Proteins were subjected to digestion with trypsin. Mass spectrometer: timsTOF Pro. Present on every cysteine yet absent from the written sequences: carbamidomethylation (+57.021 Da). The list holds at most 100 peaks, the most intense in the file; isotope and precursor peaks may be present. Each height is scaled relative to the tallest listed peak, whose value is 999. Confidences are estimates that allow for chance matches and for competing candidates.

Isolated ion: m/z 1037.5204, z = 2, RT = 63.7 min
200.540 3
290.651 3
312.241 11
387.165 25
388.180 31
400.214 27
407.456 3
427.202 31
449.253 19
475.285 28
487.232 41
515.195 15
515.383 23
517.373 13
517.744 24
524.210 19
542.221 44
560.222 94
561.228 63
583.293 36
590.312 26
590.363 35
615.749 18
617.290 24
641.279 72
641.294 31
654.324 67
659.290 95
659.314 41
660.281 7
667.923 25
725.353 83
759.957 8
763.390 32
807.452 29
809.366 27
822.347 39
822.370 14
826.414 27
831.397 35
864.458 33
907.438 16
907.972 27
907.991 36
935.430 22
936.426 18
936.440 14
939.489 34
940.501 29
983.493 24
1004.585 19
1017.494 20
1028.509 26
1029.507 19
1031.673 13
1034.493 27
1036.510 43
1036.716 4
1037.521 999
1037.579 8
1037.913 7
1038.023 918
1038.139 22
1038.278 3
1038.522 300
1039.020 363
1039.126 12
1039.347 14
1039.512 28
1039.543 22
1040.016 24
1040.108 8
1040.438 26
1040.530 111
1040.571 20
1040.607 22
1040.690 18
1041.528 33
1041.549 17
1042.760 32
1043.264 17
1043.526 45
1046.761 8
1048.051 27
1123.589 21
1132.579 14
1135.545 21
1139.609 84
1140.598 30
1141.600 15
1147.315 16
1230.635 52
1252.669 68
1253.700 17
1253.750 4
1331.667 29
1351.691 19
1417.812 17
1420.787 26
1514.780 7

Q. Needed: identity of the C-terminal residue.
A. The residue is arginine (R).

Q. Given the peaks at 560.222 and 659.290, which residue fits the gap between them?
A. For a gap of 99.068, the match is valine (V), with residue mass 99.068.

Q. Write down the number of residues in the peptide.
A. 21 residues.

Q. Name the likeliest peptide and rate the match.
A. DGSSGGVVYLVTITAAGVDHR [99%]

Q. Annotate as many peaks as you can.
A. 427.202 y3, 583.293 y5, 654.324 y6, 725.353 y7, 826.414 y8, 939.489 y9, 1040.530 y10, 1139.609 y11, 1252.669 y12, 807.452 y15²⁺, 864.458 y17²⁺, 907.991 y18²⁺, 560.222 b7, 659.290 b8, 822.370 b9, 935.430 b10, 1034.493 b11, 1135.545 b12, 542.221 b7-H2O, 641.294 b8-H2O, 1230.635 b13-H2O, 1331.667 b14-H2O, 907.438 a10, 1028.509 prec-H2O²⁺, 1037.521 prec²⁺, 475.285 int(VVYL), 561.228 b7 iso1, 936.426 b10 iso1, 936.440 b10 iso1, 1038.023 prec²⁺ iso1, 1038.522 prec²⁺ iso2, 1039.020 prec²⁺ iso3